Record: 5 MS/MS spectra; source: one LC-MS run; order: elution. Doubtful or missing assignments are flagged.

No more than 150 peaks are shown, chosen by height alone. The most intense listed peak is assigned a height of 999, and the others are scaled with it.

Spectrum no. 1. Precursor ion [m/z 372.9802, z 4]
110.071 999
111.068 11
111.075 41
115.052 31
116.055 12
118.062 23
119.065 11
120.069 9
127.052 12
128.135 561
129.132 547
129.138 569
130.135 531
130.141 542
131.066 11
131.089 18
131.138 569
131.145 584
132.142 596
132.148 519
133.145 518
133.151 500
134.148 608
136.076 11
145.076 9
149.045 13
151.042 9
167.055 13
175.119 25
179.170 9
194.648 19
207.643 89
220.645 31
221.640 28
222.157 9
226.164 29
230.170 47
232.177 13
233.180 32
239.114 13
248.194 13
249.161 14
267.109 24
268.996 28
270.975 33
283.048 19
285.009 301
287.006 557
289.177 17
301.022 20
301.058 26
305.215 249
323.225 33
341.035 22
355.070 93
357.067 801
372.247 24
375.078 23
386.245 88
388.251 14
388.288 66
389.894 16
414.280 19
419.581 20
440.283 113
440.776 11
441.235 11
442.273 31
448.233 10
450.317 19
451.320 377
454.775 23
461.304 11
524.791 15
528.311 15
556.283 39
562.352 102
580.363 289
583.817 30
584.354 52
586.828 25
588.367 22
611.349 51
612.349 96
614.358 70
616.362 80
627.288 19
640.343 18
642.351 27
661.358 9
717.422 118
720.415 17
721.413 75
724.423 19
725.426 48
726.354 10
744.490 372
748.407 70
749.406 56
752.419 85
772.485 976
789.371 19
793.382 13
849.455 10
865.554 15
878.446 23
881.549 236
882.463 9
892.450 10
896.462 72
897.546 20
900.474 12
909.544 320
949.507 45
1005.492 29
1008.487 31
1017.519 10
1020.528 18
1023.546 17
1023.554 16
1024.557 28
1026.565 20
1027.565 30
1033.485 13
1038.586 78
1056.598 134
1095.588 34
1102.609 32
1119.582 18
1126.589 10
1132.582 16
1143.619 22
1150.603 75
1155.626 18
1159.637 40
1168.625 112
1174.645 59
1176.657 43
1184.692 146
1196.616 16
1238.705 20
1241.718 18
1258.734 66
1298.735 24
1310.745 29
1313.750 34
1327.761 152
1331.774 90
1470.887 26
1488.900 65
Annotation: nothing assigned
Call: unidentified

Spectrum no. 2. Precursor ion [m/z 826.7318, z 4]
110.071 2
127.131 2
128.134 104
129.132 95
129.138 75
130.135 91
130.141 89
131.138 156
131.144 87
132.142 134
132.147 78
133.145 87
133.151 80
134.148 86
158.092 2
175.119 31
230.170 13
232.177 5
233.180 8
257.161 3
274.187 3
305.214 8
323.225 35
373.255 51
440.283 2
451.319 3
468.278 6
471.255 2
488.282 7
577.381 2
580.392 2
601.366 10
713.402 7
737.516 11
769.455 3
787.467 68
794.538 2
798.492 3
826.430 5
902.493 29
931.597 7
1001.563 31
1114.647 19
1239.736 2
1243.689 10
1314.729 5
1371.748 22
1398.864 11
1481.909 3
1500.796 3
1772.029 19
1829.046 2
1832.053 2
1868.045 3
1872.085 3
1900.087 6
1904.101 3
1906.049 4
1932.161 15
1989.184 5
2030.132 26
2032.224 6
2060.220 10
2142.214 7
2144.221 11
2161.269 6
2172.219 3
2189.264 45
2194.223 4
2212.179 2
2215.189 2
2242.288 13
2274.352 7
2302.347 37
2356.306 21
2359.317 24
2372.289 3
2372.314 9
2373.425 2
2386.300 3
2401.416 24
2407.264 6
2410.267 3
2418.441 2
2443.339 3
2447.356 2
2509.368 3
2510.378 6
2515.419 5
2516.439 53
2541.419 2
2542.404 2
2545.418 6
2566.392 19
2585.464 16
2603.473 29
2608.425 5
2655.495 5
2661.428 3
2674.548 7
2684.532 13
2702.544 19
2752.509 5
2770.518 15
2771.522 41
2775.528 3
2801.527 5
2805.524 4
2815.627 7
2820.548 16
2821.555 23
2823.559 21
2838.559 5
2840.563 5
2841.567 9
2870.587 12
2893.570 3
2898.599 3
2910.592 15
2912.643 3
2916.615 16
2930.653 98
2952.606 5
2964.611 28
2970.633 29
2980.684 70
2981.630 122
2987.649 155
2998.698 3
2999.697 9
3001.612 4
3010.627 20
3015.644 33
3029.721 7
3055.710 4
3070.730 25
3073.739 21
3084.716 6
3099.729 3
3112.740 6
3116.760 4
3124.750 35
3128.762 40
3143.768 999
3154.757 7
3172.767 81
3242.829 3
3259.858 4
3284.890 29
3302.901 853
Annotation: nothing assigned
Call: no confident match

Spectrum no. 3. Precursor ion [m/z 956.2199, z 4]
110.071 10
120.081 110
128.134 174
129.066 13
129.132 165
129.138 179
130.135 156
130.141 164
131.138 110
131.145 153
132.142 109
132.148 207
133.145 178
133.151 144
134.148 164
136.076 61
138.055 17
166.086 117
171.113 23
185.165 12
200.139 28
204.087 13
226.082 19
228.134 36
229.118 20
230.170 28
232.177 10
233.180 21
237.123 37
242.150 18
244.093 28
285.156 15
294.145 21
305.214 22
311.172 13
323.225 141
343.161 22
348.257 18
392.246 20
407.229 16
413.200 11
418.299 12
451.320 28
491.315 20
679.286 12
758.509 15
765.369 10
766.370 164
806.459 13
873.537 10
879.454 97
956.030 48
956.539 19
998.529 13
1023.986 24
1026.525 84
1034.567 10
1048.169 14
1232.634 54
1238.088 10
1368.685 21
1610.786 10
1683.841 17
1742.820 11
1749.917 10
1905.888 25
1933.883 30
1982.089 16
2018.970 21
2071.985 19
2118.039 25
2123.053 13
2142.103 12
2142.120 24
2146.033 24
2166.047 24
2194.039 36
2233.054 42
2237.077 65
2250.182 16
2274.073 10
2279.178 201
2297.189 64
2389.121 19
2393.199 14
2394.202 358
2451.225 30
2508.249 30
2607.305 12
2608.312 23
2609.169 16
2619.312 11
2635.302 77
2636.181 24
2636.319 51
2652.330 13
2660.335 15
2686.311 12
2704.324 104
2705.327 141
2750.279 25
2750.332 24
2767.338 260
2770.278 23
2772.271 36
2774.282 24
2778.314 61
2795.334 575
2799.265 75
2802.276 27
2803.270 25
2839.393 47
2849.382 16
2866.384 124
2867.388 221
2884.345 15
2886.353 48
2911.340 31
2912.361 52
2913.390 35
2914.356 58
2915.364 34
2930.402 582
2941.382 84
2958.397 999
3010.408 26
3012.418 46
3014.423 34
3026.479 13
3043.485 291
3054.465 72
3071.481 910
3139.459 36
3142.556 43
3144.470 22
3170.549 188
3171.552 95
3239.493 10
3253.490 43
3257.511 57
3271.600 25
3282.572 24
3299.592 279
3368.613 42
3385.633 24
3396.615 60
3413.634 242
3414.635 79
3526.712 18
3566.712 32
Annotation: nothing assigned
Call: not identified

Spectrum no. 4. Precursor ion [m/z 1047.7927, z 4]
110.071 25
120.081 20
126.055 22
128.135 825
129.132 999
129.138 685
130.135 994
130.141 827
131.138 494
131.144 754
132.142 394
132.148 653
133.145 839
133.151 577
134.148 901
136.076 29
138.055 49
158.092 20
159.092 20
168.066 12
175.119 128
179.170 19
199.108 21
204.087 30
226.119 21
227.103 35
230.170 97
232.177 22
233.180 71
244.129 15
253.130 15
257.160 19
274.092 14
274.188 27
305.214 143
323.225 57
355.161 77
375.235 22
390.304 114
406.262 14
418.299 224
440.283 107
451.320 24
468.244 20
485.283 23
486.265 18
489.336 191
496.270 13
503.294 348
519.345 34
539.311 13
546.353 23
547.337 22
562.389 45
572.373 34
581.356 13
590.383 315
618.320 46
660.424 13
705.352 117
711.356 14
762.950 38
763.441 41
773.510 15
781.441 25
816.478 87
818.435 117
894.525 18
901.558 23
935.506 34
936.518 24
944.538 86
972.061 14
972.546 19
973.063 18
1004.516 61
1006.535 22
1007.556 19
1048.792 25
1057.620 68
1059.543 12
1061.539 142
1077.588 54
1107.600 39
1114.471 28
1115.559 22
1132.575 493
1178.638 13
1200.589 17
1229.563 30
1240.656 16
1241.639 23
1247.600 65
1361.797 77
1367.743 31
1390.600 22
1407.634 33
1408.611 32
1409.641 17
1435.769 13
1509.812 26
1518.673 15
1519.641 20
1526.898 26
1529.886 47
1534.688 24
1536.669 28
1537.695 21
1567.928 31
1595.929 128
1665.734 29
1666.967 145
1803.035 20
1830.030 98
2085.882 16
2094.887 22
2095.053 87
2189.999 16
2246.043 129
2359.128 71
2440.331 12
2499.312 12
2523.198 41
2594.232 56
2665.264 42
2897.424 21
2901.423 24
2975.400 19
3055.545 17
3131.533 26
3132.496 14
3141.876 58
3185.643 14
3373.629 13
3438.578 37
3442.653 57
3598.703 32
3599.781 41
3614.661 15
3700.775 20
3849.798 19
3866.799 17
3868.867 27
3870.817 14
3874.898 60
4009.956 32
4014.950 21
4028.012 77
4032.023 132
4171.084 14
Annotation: nothing assigned
Call: no confident match

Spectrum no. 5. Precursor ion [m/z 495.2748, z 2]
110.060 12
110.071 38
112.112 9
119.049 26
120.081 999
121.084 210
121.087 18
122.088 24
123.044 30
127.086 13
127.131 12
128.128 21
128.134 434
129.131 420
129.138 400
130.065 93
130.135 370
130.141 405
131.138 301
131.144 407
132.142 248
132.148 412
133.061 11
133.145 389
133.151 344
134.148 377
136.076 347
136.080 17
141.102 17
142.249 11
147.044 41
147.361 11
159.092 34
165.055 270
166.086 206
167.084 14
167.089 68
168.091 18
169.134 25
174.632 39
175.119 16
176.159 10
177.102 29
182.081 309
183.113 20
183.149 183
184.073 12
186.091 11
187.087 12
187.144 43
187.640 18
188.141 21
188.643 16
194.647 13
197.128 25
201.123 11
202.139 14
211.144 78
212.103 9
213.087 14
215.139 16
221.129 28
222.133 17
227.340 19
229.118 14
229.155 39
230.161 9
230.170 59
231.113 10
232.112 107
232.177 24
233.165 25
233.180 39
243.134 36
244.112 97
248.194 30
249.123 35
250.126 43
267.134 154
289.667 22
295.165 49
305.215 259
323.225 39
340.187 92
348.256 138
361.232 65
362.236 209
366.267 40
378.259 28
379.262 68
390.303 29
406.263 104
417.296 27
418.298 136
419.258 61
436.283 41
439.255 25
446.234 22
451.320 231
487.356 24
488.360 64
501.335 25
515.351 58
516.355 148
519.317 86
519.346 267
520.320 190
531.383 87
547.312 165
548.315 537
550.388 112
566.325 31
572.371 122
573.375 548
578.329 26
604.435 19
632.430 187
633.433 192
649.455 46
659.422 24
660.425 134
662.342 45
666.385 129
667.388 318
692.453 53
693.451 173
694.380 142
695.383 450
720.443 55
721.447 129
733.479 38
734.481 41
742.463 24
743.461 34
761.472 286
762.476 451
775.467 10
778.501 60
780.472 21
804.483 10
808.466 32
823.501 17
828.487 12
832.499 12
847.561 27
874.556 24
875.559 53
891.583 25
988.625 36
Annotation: nothing assigned
Call: unidentified

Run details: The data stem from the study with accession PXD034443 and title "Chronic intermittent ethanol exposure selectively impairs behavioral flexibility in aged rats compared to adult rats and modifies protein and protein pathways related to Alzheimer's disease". Sample origin: Rattus norvegicus. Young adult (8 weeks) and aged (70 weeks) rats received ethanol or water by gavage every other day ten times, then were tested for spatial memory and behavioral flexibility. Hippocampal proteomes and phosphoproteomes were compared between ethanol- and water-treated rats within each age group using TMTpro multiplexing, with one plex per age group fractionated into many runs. Sample details: material: hippocampus; time: aged (70 weeks old at start); tmt mix: ethanol gavage and water gavage rats; fraction: 5. The digestion used trypsin. Measurements were performed with Q Exactive HF as the instrument.